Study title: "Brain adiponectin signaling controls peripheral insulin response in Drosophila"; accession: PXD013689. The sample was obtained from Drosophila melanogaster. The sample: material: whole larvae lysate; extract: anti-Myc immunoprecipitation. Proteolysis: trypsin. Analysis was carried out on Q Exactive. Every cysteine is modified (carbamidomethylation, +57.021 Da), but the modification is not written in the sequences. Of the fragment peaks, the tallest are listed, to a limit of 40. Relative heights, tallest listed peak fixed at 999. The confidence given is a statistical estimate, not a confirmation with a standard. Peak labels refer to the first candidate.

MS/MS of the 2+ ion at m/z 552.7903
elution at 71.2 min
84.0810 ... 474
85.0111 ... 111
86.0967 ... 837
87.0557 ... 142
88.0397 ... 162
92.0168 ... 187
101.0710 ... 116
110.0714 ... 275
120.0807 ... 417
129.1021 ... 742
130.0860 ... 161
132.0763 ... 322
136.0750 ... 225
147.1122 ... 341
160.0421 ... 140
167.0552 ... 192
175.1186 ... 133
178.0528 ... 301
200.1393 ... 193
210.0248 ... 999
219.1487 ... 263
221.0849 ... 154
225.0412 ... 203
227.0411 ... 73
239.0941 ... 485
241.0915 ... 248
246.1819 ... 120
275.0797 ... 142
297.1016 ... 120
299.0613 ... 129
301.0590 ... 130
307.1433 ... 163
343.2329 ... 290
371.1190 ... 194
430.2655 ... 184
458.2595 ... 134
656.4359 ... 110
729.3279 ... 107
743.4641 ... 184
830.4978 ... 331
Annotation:
- 84.0810: K-NH3 immonium
- 86.0967: L/I immonium
- 87.0557: a1
- 129.1021: y1-H2O
- 130.0860: y1-NH3
- 147.1122: y1
- 246.1819: y2
- 275.0797: b2
- 343.2329: y3
- 430.2655: y4
- 656.4359: y6
- 743.4641: y7
- 830.4978: y8
Candidate sequences:
1. NCSSLLSPVK - 0.99
Mods: only the fixed ones
Elemental formula: C46H81N13O16S
Cleavages seen: 7 of 9
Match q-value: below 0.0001
Protein: Nucleolar pre-ribosomal-associated protein 1 (Dmel\CG12499, Q9VD07)
Protein positions: 465-474
Protein's organism: Drosophila melanogaster
Measured neutral mass: 1103.566 Da